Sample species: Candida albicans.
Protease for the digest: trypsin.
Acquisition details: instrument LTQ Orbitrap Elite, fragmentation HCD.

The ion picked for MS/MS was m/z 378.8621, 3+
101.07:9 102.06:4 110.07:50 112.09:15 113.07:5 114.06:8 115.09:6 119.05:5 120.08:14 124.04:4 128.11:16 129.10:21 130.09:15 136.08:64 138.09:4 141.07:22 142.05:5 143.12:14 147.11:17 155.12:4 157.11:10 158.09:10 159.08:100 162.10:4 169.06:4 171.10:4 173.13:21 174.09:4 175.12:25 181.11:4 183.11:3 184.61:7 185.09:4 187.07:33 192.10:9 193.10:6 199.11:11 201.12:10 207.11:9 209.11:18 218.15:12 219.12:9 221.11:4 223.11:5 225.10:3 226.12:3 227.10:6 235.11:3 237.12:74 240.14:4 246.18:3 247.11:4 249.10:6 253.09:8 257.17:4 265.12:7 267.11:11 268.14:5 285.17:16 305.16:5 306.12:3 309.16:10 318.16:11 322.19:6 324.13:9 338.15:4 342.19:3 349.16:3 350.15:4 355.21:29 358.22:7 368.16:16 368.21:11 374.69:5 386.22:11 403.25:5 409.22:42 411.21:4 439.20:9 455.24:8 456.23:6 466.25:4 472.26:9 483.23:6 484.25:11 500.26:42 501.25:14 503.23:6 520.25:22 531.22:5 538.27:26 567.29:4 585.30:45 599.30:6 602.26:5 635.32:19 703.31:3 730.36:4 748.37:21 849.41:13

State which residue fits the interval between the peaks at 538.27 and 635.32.
Here the gap is 97.05, a match for proline (P) with its residue mass of 97.05.

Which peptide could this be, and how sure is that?
RQTNPESFR
Match confidence: 99%

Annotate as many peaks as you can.
101.07 -> imm. Q; 102.06 -> imm. E; 112.09 -> imm. R-NH3; 120.08 -> imm. F; 157.11 -> y1-H2O; 158.09 -> y1-NH3; 175.12 -> y1; 184.61 -> b3-H2O 2+; 257.17 -> a2; 268.14 -> b2-NH3; 285.17 -> b2; 305.16 -> y2-NH3; 309.16 -> y5-H2O 2+; 318.16 -> y5 2+; 322.19 -> y2; 358.22 -> a3; 368.21 -> b3-H2O; 386.22 -> b3; 409.22 -> y3; 472.26 -> a4; 483.23 -> b4-NH3; 500.26 -> b4; 520.25 -> y4-H2O; 538.27 -> y4; 635.32 -> y5
Likely co-fragmented peptide: DAVTYTEHAK/3 at m/z 378.85, with 147.11 -> y1; 187.07 -> b2; 218.15 -> y2; 355.21 -> y3; 484.25 -> y4; 585.30 -> y5; 748.37 -> y6; 849.41 -> y7